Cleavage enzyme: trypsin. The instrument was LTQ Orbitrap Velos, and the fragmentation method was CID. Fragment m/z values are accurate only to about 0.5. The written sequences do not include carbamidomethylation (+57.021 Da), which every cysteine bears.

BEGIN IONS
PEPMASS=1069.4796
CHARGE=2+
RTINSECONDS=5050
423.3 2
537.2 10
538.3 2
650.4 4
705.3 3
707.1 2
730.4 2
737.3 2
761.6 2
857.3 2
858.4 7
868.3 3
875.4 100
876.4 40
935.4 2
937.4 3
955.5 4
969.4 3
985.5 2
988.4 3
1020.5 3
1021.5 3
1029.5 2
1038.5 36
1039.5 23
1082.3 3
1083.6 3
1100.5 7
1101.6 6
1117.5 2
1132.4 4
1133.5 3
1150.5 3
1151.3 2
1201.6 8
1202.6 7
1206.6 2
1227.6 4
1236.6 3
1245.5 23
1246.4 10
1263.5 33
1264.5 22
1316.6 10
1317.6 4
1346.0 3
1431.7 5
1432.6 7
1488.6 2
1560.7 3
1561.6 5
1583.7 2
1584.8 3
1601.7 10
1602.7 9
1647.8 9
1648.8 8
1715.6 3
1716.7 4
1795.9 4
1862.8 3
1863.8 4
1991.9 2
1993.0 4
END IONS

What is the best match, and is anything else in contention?
ITEFSEDDYYPQINFEK [near certain]

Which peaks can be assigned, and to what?
423.3 → y3
537.2 → y4
538.3 → y4 M+1
650.4 → y5
858.4 → y7-NH3
875.4 → y7
876.4 → y7 M+1
937.4 → b8
1020.5 → y8-H2O
1021.5 → y8-NH3
1038.5 → y8
1039.5 → y8 M+1
1100.5 → b9
1101.6 → b9 M+1
1201.6 → y9
1202.6 → y9 M+1
1245.5 → b10-H2O
1246.4 → b10-H2O M+1
1263.5 → b10
1264.5 → b10 M+1
1316.6 → y10
1317.6 → y10 M+1
1431.7 → y11
1488.6 → b12
1560.7 → y12
1583.7 → b13-H2O
1584.8 → b13-NH3
1601.7 → b13
1602.7 → b13 M+1
1647.8 → y13
1648.8 → y13 M+1
1715.6 → b14
1716.7 → b14 M+1
1862.8 → b15
1991.9 → b16